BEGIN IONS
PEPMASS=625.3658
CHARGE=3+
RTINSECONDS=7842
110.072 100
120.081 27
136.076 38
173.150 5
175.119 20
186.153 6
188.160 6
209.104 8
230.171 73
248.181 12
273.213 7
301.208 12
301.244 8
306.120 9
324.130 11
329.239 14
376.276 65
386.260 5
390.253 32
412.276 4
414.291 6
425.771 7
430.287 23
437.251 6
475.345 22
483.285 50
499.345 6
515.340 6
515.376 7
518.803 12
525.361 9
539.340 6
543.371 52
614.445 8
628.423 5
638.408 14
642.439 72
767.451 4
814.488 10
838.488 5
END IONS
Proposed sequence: (+229.16)-VTLVHADAAEYVK(+229.16)
Reliability: 0.99
Next best: none close
Modifications: a TMT 6/10/11-plex tag on the N-terminus and a TMT 6/10/11-plex tag on K13; Molecular formula: C80[13C]8H142N18[15N]2O24; Bond coverage: 12 of 12; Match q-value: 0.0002; Protein: PABS domain-containing protein (EHUX00137_LOCUS5002, A0A6S9STB3); Stretches of unproven order: none
Peak labels: 376.276 is y1; 475.345 is y2; 638.408 is y3; 767.451 is y4; 838.488 is y5; 329.239 is b1; 430.287 is b2; 543.371 is b3; 642.439 is b4; 390.253 is b5++; 425.771 is b6++; 483.285 is b7++; 518.803 is b8++; 412.276 is b2-H2O; 525.361 is b3-H2O; 301.244 is a1; 515.376 is a3; 614.445 is a4; 209.104 is int. HA; 324.130 is int. HAD; 110.072 is imm. H; 136.076 is imm. Y; 230.171 is tag ion

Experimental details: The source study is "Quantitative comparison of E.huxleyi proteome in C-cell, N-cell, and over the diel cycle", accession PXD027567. Source species: Emiliania huxleyi. Enzyme used for proteolysis: trypsin. These are HCD spectra acquired on Q Exactive HF.